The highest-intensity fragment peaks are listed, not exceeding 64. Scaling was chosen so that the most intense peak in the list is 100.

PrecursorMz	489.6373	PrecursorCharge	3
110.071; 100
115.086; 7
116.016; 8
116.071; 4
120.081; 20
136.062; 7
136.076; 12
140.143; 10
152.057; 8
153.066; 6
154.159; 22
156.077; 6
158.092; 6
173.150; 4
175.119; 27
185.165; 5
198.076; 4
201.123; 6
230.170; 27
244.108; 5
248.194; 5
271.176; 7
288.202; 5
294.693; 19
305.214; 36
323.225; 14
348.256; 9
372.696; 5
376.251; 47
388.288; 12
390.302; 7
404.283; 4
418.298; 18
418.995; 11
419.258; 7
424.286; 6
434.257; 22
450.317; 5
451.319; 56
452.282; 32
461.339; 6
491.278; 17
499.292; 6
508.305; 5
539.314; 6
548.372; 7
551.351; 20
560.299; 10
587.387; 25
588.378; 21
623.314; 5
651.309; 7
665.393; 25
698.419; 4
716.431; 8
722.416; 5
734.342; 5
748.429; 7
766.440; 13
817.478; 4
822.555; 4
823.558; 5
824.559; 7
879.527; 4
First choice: (+304.21)-FVNTLHK(+304.21) (98%)
Chemical formula: C56[13C]14H113N13[15N]4O16 | Calculated monoisotopic mass: 1465.8902 Da | Mass error: -0.1 ppm | Backbone bonds with an ion: 6 of 6 | Protein: Solute carrier family 15 member 2 (SLC15A2, Q16348) | Residues: 519-525 | Organism: Homo sapiens
Annotated peaks: 110.071 [imm H] | 120.081 [imm F] | 294.693 [y2 2+] | 305.214 [tag ion] | 424.286 [a1] | 451.319 [y1] | 452.282 [b1] | 551.351 [b2] | 588.378 [y2] | 665.393 [b3] | 748.429 [b4-H2O] | 766.440 [b4] | 879.527 [b5]

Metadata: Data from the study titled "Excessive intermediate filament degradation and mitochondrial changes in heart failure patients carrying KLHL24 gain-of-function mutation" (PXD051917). The sample under study is from Homo sapiens. Cardiomyocytes were lysed in SDS, reduced, alkylated, digested with trypsin, labelled with TMTpro, pooled and split into 20 high-pH fractions. FFPE heart tissue was digested label-free. Both were run on nanoLC C18 with Orbitrap Exploris 480 DDA. Peptides were generated by digestion with trypsin. Spectra were recorded on Orbitrap Exploris 480 using HCD fragmentation.